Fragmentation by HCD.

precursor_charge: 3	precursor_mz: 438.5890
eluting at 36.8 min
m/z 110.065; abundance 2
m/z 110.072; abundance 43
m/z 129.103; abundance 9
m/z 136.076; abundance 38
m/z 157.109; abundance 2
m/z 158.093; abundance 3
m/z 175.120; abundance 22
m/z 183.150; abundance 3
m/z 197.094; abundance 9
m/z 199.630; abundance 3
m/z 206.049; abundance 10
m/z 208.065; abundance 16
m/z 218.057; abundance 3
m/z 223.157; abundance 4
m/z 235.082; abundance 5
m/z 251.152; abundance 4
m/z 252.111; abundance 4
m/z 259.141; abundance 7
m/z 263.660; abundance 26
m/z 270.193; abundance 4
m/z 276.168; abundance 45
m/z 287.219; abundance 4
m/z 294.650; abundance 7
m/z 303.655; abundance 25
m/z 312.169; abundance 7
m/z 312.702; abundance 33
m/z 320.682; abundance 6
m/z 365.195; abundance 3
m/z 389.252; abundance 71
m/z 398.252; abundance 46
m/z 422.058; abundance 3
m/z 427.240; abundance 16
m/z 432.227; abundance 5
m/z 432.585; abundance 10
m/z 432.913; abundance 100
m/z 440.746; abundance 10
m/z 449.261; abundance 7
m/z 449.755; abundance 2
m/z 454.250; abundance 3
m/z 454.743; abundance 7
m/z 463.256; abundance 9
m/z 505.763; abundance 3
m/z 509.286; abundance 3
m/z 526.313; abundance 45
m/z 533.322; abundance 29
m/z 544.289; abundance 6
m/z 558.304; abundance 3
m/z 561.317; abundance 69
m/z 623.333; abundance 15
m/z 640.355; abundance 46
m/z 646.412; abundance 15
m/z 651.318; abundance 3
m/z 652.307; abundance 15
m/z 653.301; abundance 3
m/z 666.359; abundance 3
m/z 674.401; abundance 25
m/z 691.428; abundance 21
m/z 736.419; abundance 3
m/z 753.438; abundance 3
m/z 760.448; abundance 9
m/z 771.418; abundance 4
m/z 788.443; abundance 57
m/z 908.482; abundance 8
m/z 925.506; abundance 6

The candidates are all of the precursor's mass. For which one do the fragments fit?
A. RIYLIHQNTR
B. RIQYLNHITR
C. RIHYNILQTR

B, RIQYLNHITR.

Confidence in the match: 99%
Fragment ions: 175.120 is y1, 276.168 is y2, 389.252 is y3, 526.313 is y4, 263.660 is y4^2, 640.355 is y5, 320.682 is y5^2, 753.438 is y6, 270.193 is b2, 398.252 is b3, 199.630 is b3^2, 561.317 is b4, 674.401 is b5, 788.443 is b6, 925.506 is b7, 463.256 is b7^2, 157.109 is y1-H2O, 158.093 is y1-NH3, 259.141 is y2-NH3, 509.286 is y4-NH3, 623.333 is y5-NH3, 312.169 is y5-NH3^2, 736.419 is y6-NH3, 449.755 is y7-H2O^2, 544.289 is b4-NH3, 771.418 is b6-NH3, 908.482 is b7-NH3, 454.250 is b7-H2O^2, 454.743 is b7-NH3^2, 533.322 is a4, 760.448 is a6, 432.585 is precursor-H2O^3, 432.913 is precursor-NH3^3, 223.157 is HI-CO internal, 251.152 is HI internal, 252.111 is NH internal, 365.195 is LNH internal, 110.072 is Imm-H, 136.076 is Imm-Y